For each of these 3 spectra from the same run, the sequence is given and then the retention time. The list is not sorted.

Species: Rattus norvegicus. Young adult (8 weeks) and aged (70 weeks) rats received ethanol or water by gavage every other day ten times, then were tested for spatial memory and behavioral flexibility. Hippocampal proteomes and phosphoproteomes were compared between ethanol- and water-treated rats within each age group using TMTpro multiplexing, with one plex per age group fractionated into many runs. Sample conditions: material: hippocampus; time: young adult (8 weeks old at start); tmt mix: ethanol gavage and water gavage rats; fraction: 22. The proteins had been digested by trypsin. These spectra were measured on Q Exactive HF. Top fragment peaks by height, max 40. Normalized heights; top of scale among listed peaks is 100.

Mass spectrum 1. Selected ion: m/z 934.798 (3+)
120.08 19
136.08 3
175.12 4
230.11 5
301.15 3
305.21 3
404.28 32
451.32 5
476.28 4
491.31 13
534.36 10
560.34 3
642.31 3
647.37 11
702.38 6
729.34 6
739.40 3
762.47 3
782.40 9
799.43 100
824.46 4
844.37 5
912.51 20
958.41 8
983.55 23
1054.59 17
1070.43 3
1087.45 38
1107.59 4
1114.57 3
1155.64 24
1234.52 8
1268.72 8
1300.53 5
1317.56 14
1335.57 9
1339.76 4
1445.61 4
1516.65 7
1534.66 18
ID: (tmtpro)-VSC(triox)SDNEFTQALTAAIPPESLTR, probability 90%
Interpreted peaks: {"120.08": "Imm-F", "175.12": "y1", "230.11": "int(TQ)", "301.15": "int(TQA)", "305.21": "tag ion", "404.28": "b1", "476.28": "y4", "491.31": "b2", "642.31": "b3", "702.38": "y6", "729.34": "b4", "782.40": "y7-NH3", "799.43": "y7", "844.37": "b5", "912.51": "y8", "958.41": "b6", "983.55": "y9", "1054.59": "y10", "1070.43": "b7-NH3", "1087.45": "b7", "1155.64": "y11", "1234.52": "b8", "1268.72": "y12", "1317.56": "b9-H2O", "1335.57": "b9", "1339.76": "y13", "1445.61": "b10-H2O", "1516.65": "b11-H2O", "1534.66": "b11"}
Eluted at 102.5 min

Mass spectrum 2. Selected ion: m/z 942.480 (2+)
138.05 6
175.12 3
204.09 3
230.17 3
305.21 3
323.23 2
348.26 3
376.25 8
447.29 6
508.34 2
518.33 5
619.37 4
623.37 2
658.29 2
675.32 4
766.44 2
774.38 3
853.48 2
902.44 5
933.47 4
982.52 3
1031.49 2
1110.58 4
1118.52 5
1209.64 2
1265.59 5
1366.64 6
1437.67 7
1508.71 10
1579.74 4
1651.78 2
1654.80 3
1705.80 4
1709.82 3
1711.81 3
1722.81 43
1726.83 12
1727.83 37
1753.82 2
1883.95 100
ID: (tmtpro)-AAATFSEQVGGGSGGAGR, probability 99%
Interpreted peaks: {"175.12": "y1", "305.21": "tag ion", "348.26": "a1", "376.25": "b1", "447.29": "b2", "518.33": "b3", "619.37": "b4", "658.29": "y9-NH3", "675.32": "y9", "766.44": "b5", "774.38": "y10", "853.48": "b6", "902.44": "y11", "933.47": "p-H2O^2", "982.52": "b7", "1031.49": "y12", "1110.58": "b8", "1118.52": "y13", "1209.64": "b9", "1265.59": "y14", "1366.64": "y15", "1437.67": "y16", "1508.71": "y17", "1883.95": "p"}
Eluted at 42.7 min

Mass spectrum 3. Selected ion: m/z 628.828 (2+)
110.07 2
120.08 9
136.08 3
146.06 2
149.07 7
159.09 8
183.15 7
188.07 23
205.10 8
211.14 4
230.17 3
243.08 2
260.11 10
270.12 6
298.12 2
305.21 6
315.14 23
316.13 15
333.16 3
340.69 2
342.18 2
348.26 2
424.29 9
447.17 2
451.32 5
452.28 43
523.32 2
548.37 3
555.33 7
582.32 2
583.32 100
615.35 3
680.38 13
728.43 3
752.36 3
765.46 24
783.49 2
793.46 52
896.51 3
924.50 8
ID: (tmtpro)-FMPIMQW, probability 99%
Interpreted peaks: {"120.08": "Imm-F", "159.09": "Imm-W", "183.15": "int(PI-CO)", "205.10": "y1", "211.14": "int(PI)", "260.11": "int(MQ)", "305.21": "tag ion", "315.14": "y2-H2O", "316.13": "y2-NH3", "333.16": "y2", "342.18": "int(MPI)", "424.29": "a1", "447.17": "y3-NH3", "452.28": "b1", "555.33": "a2", "583.32": "b2", "680.38": "b3", "765.46": "a4", "793.46": "b4", "896.51": "a5", "924.50": "b5"}
Eluted at 105.7 min